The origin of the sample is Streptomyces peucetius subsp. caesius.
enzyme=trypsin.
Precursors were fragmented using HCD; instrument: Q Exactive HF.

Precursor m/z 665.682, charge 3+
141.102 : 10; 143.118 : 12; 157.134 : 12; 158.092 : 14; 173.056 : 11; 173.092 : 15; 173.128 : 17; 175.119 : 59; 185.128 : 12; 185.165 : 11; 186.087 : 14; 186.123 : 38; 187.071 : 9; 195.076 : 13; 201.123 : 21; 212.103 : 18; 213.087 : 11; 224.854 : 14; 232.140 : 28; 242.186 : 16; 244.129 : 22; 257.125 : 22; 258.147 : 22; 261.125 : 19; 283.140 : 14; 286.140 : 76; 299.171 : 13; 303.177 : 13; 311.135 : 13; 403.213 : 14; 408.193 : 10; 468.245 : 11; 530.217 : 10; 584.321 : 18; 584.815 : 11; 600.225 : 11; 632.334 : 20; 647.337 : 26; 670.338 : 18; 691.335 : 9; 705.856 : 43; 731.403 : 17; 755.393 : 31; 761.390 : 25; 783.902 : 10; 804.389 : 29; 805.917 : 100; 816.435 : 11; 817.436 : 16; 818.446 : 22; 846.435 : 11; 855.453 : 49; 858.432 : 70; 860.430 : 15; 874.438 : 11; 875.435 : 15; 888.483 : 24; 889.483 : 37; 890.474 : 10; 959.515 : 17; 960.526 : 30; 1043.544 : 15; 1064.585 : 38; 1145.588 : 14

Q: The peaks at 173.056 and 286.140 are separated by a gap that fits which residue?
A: The step is 113.084; leucine or isoleucine (L/I) has residue mass 113.084 and matches it.

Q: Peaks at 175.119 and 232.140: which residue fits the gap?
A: Measured gap 57.021 versus residue mass 57.021: a match to glycine (G).

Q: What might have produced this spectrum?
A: DGLVTVAGDRHLELTGEGR
Certainty: 99%

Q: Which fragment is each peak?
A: y1 = 175.119, y2 = 232.140, y6 = 632.334, y7 = 761.390, y10(2+) = 584.321, y12(2+) = 670.338, y13(2+) = 705.856, y14(2+) = 755.393, y15(2+) = 805.917, y16(2+) = 855.453, b2 = 173.056, b3 = 286.140, y1-17 = 158.092, y16-18(2+) = 846.435, b5-18 = 468.245, a3 = 258.147

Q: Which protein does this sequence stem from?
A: Metal-dependent transcriptional regulator (OGH68_15805, A0ABY6I7T7), residues 51 to 69.

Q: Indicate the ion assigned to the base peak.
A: mz=805.917; ion=y15(2+); description=the last 15 residues (TVAGDRHLELTGEGR), charge 2+

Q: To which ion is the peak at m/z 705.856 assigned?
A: m/z 705.856 represents y13(2+), namely the last 13 residues (AGDRHLELTGEGR), charge 2+.

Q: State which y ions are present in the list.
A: y1, y2, y6, y7, y10, y12, y13, y14, y15 and y16.